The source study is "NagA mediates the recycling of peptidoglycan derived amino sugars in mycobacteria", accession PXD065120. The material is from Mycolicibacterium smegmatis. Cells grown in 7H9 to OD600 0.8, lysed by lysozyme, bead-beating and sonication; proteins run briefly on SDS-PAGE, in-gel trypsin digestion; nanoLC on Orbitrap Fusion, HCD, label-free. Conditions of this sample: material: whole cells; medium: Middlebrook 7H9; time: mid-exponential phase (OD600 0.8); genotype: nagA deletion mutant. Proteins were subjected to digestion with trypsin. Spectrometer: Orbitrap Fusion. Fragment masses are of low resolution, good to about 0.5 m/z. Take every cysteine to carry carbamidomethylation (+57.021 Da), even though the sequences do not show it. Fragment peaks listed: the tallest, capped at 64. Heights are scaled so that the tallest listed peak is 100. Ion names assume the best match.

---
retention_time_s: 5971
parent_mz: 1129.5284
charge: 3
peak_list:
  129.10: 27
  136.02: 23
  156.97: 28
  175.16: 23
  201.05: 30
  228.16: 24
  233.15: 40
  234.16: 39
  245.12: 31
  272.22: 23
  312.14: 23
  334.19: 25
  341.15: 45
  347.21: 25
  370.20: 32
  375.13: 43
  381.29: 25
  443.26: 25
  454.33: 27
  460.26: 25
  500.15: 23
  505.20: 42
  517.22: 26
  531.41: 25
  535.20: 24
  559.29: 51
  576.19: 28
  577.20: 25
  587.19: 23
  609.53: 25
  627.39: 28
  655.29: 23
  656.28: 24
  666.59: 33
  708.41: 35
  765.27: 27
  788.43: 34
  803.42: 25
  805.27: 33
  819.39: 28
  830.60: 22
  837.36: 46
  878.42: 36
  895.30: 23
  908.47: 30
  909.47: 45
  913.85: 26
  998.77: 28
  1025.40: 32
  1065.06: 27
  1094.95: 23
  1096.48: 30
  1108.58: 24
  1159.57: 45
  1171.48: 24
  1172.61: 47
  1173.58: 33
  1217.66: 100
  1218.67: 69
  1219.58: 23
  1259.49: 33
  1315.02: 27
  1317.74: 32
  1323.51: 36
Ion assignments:
1172.61: b11
837.36: y7
234.16: y2
878.42: b9
708.41: b7
1173.58: b11 isotope
1317.74: y11
908.47: y8
201.05: a2
819.39: y7-H2O
129.10: y1-H2O
803.42: b8-H2O
136.02: immonium Y
Call: IDGVVHSIGFM(ox)PQSGM(ox)GINPFFDAPYEDVSK
ID confidence: 0.90
Modifications: oxidation on M11 and oxidation on M16; Monoisotopic mass: 3385.5635 Da; Error: -0.0 ppm; Matched intensity: 21%; Backbone bonds with an ion: 7 of 30; Species: Mycolicibacterium smegmatis; Order taken from the database: I1-S7, I8-G9, F10-M11, P12-P20, F21-D23, P25-V29, S30-K31